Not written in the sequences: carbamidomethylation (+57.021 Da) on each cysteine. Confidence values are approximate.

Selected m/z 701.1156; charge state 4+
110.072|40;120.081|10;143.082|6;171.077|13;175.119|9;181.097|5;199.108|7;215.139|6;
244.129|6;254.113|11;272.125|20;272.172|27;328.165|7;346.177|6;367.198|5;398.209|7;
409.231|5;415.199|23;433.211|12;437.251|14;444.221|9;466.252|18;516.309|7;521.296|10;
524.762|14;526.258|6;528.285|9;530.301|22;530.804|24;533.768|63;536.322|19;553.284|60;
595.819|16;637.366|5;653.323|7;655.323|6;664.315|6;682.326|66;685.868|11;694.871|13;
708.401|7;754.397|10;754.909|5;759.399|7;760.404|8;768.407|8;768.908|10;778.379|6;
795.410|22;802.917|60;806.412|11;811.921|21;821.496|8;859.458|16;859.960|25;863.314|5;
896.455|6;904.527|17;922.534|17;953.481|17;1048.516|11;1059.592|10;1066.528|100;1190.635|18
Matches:
* LSVHVTALTHMPTFSIP(+15.99)GTLESGHPR (almost certain, 99%)
PTMs: oxidation on P17
Chemical formula: C124H197N35O37S
Calculated monoisotopic mass: 2800.4330 Da
Mass error: +0.1 ppm
Matched intensity: 89%
Cleavages seen: 20 of 25
Protein match: Sialic acid-binding Ig-like lectin 12 (SIGLEC12, Q96PQ1)
Protein positions: 264-289
Protein's organism: Homo sapiens
Stretches of unproven order: L1-H4, L8-T9, P12-T13
Peaks accounted for:
H immonium 110.072
F immonium 120.081
internal P(+15.99)G-CO 143.082
internal P(+15.99)G 171.077
y1 175.119
internal PT-H2O 181.097
internal PT 199.108
internal LT 215.139
internal P(+15.99)GT-H2O 254.113
internal P(+15.99)GT 272.125
y2 272.172
internal PTF-H2O 328.165
internal PTF 346.177
y7(2+) 398.209
y3 409.231
internal PTFS 433.211
b4 437.251
y4 466.252
b10-H2O(2+) 521.296
y10-H2O(2+) 524.762
b10(2+) 530.301
b10(2+) M+1 530.804
y10(2+) 533.768
b5 536.322
y5 553.284
b11(2+) 595.819
b6 637.366
y6-H2O 664.315
y6 682.326
b13-H2O(2+) 685.868
b13(2+) 694.871
b7 708.401
b14-H2O(2+) 759.399
b14(2+) 768.407
b14(2+) M+1 768.908
y7-NH3 778.379
y7 795.410
b15-H2O(2+) 802.917
y15(2+) 806.412
b15(2+) 811.921
b16-H2O(2+) 859.458
b16-H2O(2+) M+1 859.960
y8 896.455
b9-H2O 904.527
b9 922.534
y9 953.481
y10-H2O 1048.516
b10 1059.592
y10 1066.528
b11 1190.635

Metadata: Organism: Homo sapiens. Cleaved with trypsin. MS/MS fragmentation: HCD.